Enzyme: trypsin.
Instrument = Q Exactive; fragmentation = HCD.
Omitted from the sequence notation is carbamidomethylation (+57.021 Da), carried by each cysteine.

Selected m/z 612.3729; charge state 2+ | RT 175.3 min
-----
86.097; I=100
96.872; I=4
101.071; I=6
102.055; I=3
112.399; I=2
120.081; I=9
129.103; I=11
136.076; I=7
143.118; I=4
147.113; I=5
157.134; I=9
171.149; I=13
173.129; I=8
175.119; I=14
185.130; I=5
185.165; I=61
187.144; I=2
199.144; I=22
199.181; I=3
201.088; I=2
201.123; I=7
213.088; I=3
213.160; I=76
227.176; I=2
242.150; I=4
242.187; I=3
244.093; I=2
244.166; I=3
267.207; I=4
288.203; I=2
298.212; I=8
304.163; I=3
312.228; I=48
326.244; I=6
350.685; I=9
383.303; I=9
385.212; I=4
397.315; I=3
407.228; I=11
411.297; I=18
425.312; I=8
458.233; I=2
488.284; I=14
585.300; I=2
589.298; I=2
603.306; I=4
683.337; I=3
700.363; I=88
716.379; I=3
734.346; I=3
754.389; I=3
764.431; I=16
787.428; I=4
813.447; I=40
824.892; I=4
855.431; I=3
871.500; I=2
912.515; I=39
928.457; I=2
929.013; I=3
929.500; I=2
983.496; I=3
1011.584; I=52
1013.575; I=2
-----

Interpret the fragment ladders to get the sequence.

Given a precursor m/z of 612.3729 and a charge of 2+, the neutral mass equals 1222.731 Da.

y series, reading in from the C-terminus, initial value water plus a proton (19.018):
y1 175.119: +156.101 = R
y2 304.163: +129.044 = E
y4 488.284: +184.121 = possibly A + L/I (order not shown)
y5 603.306: +115.022 = D
y6 700.363: +97.057 = P
y7 813.447: +113.084 = L/I
y8 912.515: +99.068 = V
y9 1011.584: +99.069 = V
Last y ion to MH+: 212.15 = possibly L/I + V (order not shown)

b ions, from the N-terminus, starting at a proton (1.007):
b2 213.160: +212.153 = possibly L/I + V (order not shown)
b3 312.228: +99.068 = V
b4 411.297: +99.069 = V

These steps get as far as [212.153 Da]VVLPD[184.121 Da]ER, leaving the gaps open. L stands for leucine or isoleucine, which have the same mass.

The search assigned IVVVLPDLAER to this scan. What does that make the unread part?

The gap of 212.153 is IV, calculated 212.152.
The gap of 184.121 is LA, calculated 184.121.
Peptide mass: 1222.729 Da (calculated).

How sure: very high, 99%
Peak labels: 86.097 Imm-L/I, 700.363 y6, 213.160 b2, 185.165 a2, 1011.584 y9, 312.228 b3, 813.447 y7, 912.515 y8, 199.144 internal VV, 411.297 b4, 488.284 y4, 175.119 y1, 171.149 internal VV-CO, 407.228 y7++, 350.685 y6++, 383.303 a4, 157.134 internal LA-CO, 298.212 internal VVV, 185.130 internal LA, 603.306 y5, 213.088 internal PD, 102.055 Imm-E, 683.337 y6-NH3, 304.163 y2, 585.300 y5-H2O, 201.088 internal AE